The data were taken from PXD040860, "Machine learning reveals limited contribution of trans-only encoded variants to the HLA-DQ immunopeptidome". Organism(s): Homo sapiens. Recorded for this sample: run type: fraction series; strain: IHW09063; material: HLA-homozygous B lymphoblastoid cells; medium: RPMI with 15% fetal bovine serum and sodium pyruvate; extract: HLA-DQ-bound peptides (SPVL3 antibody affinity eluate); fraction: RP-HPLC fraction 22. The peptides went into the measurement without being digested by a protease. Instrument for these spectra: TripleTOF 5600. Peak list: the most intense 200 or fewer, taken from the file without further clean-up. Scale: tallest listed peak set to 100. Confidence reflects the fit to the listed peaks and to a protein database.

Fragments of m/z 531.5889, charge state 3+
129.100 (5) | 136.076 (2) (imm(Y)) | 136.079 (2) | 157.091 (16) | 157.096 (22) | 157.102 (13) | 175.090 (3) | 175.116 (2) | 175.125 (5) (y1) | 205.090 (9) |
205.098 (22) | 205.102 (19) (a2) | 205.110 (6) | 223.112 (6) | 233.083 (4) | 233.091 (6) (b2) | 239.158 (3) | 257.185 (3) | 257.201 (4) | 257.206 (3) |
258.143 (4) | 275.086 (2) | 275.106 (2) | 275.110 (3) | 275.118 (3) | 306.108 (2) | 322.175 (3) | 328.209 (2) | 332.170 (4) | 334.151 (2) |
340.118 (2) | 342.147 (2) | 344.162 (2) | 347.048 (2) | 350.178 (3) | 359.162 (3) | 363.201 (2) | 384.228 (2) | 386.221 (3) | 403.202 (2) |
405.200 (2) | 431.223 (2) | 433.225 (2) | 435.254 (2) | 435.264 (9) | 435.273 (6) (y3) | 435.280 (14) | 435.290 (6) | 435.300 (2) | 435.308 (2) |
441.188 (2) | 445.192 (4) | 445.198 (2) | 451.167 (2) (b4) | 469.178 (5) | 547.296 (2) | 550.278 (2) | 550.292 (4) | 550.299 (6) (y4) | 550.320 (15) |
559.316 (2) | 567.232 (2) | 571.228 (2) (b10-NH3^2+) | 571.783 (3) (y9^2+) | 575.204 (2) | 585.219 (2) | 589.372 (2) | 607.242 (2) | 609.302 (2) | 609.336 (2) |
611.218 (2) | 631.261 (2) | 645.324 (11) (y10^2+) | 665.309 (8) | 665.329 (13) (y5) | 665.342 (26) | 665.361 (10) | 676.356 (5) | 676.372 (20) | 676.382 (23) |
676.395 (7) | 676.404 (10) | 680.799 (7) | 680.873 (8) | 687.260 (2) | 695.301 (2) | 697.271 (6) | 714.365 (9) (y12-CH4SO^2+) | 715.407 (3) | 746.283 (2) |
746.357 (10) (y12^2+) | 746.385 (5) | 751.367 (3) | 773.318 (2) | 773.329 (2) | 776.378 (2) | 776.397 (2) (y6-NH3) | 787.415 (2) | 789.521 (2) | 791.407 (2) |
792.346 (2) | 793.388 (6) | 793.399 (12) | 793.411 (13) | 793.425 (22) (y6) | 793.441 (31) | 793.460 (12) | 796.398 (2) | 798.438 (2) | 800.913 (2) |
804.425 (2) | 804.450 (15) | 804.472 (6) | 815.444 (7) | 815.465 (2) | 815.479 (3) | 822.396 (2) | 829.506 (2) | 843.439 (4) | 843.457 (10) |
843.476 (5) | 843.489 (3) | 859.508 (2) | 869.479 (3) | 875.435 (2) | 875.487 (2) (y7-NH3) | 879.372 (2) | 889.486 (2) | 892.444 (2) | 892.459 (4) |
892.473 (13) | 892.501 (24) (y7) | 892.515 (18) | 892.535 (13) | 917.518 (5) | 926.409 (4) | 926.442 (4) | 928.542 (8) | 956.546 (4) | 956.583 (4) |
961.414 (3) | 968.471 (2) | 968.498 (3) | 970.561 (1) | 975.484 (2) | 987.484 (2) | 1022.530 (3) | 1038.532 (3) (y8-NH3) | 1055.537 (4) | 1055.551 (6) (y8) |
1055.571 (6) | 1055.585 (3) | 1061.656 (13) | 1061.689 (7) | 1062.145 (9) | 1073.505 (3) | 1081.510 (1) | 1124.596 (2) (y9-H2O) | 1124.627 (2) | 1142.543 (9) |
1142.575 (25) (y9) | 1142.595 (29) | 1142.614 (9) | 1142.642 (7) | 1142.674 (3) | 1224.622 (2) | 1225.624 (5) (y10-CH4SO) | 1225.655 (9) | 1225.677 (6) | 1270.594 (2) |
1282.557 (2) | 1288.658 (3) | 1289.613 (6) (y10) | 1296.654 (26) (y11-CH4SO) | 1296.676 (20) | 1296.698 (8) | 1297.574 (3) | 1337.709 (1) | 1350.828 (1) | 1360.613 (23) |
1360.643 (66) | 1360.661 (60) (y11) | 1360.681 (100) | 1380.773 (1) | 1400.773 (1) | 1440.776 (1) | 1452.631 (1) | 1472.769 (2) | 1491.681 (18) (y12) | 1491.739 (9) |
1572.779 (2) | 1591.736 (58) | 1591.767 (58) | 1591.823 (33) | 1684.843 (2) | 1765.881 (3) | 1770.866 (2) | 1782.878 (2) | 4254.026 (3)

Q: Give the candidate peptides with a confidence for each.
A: TMAM(+15.99)SYVKDDIFR 0.99

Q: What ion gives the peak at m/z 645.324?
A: For m/z 645.324, the assignment is y10^2+: the last 10 residues (MSYVKDDIFR), charge 2+.

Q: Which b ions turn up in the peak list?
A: b2 and b4.

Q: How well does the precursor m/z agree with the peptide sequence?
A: A theoretical m/z of 531.5864 puts the error at +4.7 ppm.